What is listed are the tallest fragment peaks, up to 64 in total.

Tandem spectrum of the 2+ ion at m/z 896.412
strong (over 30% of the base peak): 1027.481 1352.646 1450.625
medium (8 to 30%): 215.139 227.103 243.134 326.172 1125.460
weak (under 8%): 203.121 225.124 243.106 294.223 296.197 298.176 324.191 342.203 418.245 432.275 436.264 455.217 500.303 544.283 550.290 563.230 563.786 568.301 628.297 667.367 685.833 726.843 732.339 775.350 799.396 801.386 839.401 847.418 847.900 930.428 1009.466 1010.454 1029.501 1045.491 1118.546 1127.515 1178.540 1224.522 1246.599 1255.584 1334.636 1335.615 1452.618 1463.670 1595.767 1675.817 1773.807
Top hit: ELVPEVPEEQGS[+79.9663]KDR [almost certain]
Mods: phosphorylation on S12 | Molecular formula: C72H119N20O31P | Intensity explained: 83% | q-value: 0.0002 | From protein: Microtubule-associated protein 1A (MAP1A, P78559) | Protein's organism: Homo sapiens | Residues whose order the peaks leave open: E1-L2, P4-E5, P7-S12, K13-R15
Peak annotations:
- y3 +KDR, 418.245
- y9, 1125.460
- y9²⁺, 563.230
- y10 +V, 1224.522
- y12 +PE, 1450.625
- y13²⁺ +V, 775.350
- b2 +EL, 243.134
- b3 +V, 342.203
- b5 +PE, 568.301
- b6 +V, 667.367
- y5-H3PO4, 544.283
- y7-H3PO4, 801.386
- y8-H3PO4, 930.428
- y9-H3PO4, 1027.481
- y11-H3PO4, 1255.584
- y11-H3PO4²⁺, 628.297
- y12-H3PO4, 1352.646
- b2-H2O, 225.124
- b3-H2O, 324.191
- b5-H2O, 550.290
- a2, 215.139
- parent-H3PO4²⁺, 847.418
- int. PE, 227.103
- int. VPE, 326.172
- int. EVPE, 455.217

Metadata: Sample source (organism): Homo sapiens. For digestion, trypsin was used. Acquired on Q Exactive HF-X. Multiply charged fragments may be listed at their singly charged m/z, since the data were charge-deconvoluted.